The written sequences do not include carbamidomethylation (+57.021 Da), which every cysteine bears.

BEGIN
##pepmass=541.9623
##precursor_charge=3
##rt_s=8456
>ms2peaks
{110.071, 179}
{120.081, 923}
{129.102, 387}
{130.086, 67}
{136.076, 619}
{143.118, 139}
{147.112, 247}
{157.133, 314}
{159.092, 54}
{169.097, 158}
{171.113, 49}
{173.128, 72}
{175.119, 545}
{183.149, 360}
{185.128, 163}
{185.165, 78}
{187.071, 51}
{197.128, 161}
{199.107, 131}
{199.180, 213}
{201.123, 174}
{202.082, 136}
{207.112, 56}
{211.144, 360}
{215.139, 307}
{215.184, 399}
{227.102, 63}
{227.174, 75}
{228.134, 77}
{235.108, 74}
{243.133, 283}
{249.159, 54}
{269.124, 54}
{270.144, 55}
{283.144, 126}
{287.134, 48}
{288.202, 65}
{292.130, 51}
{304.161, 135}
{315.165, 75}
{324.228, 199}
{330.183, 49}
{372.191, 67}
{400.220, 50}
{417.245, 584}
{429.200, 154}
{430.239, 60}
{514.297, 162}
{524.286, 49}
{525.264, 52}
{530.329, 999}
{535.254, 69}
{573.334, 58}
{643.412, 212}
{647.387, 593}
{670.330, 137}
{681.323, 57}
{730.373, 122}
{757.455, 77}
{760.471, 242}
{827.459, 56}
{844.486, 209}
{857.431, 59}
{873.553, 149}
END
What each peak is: 175.119 -> y1 | 304.161 -> y2 | 417.245 -> y3 | 530.329 -> y4 | 643.412 -> y5 | 757.455 -> y6 | 844.486 -> y7 | 243.133 -> b2 | 681.323 -> b6 | 287.134 -> y2-17 | 400.220 -> y3-17 | 827.459 -> y7-17 | 372.191 -> b3-18 | 535.254 -> b4-18 | 215.139 -> a2 | 199.180 -> internal-II-28 | 202.082 -> internal-SN | 207.112 -> internal-YA-28 | 227.174 -> internal-II | 228.134 -> internal-NI | 235.108 -> internal-YA | 292.130 -> internal-YAG | 315.165 -> internal-SNI | 120.081 -> imm(F) | 136.076 -> imm(Y)
Possible sequences: {"ELFYAGVSNIIIER": "confident"}
Molecular formula: C75H118N18O22
Theoretical neutral mass: 1622.8668 Da
Share of listed intensity explained: 50%
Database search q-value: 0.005
Neutral mass: 1622.865 Da
Further peaks fit a co-eluting peptide: LPILPVYIR, 2+, precursor 542.35. Ions: 211.144 -> b2 | 288.202 -> y2 | 324.228 -> b3 | 647.387 -> y5 | 760.471 -> y6 | 873.553 -> y7

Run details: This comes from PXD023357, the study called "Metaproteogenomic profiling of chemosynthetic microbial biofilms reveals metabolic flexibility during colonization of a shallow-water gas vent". Enzyme used for proteolysis: trypsin.